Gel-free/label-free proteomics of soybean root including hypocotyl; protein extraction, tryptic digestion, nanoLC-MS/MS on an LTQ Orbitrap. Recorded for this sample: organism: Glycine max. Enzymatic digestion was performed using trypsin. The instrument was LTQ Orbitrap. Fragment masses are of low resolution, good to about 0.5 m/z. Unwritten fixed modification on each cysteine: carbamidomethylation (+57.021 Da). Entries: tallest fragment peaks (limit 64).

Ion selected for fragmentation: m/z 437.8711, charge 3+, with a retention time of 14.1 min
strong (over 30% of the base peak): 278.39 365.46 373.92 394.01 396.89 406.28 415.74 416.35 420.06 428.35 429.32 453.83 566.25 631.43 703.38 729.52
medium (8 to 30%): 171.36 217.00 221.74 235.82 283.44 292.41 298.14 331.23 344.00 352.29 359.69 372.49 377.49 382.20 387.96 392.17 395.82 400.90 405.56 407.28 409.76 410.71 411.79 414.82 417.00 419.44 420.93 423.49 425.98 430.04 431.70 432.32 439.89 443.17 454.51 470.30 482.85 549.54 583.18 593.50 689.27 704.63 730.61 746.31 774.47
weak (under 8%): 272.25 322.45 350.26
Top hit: DRTPLYCGSDK
ID confidence: probable, 95%
PTMs: only the fixed ones
Formula: C54H86N16O20S
Error: -0.8 ppm
Matched intensity: 27%
Bonds covered: 5 of 10
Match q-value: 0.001
Precursor neutral mass: 1310.591 Da
Residues the ladder does not order: D1-R2, T3-P4, G8-K11
Peak annotations: 235.82 -> b4^2 | 272.25 -> b2 | 292.41 -> b5^2 | 331.23 -> y3-18 | 365.46 -> y6^2 | 373.92 -> b6^2 | 406.28 -> y4 | 453.83 -> b7^2 | 470.30 -> b4 or y8^2 | 566.25 -> y5 | 583.18 -> b10^2 or b5 | 729.52 -> y6 | 730.61 -> y6 M+1 | 746.31 -> b6